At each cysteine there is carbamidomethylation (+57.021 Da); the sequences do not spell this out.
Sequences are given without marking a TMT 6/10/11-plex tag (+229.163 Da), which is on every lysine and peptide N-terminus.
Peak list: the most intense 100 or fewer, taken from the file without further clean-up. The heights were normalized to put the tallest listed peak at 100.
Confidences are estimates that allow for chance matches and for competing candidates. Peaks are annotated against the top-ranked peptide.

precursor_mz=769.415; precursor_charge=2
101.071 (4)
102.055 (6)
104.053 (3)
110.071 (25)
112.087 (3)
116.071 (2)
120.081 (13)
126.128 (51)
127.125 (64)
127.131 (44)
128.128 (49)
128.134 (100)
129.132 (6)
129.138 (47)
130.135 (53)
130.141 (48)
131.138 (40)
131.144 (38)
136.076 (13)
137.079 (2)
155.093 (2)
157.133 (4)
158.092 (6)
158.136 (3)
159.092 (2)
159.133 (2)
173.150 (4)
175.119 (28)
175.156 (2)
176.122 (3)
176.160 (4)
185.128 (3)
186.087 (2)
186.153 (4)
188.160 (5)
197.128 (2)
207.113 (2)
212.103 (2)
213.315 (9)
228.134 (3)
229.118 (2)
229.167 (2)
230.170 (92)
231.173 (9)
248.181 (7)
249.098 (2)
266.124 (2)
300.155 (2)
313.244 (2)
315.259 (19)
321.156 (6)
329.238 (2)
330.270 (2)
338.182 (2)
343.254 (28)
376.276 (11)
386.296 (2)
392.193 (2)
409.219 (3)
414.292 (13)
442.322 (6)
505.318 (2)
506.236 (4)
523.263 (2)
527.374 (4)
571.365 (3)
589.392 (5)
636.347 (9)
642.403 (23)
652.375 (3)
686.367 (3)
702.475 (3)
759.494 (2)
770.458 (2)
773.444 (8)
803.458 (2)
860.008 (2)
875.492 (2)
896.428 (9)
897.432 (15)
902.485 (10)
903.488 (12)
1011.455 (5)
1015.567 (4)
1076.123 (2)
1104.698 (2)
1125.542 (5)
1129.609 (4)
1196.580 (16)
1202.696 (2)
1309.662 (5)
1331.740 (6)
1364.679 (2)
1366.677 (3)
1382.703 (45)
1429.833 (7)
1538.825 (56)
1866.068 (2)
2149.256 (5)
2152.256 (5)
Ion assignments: y_1 = 175.119 | y_2 = 338.182 | y_3 = 409.219 | y_4 = 523.263 | y_5 = 636.347 | y_7 = 896.428 | y_8 = 1011.455 | y_8^2+ = 506.236 | b_1 = 343.254 | b_2 = 414.292 | b_3 = 527.374 | b_4 = 642.403 | b_5 = 773.444 | b_6 = 902.485 | b_7 = 1015.567 | b_8 = 1129.609 | y_1-NH3 = 158.092 | y_2-NH3 = 321.156 | y_3-NH3 = 392.193 | a_1 = 315.259 | a_2 = 386.296 | internal-ALD = 300.155 | imm E = 102.055 | imm M = 104.053 | imm R-NH3 = 112.087 | imm Y = 136.076 | tag ion = 230.170 | reporter ion = 126.128 | reporter ion = 127.125 | reporter ion = 127.131 | reporter ion = 128.128 | reporter ion = 128.134 | reporter ion = 129.132 | reporter ion = 129.138 | reporter ion = 130.135 | reporter ion = 130.141 | reporter ion = 131.138 | reporter ion = 131.144 | imm Y M+1 = 137.079 | y_1 M+1 = 176.122 | tag ion M+1 = 231.173
Leading candidate: LALDMEINAYR
ID confidence: firm, 99%
Modified residues: only the fixed ones | Formula: C65[13C]4H113N16[15N]O20S | Calculated mass: 1536.8173 Da | Cleavages seen: 10 of 10 | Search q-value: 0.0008 | Neutral mass: 1536.815 Da | Residues whose order the peaks leave open: none

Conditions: The sample is from Homo sapiens. Conditions of this sample: material: esophageal biopsy; multiplexed: Barrett's esophagus, paired adjacent normal and non-Barrett's control biopsies. The peptides result from digestion with trypsin. The instrument was Q Exactive HF-X. These are deconvoluted peaks, so an ion of higher charge, the precursor included, can appear at its 1+ m/z.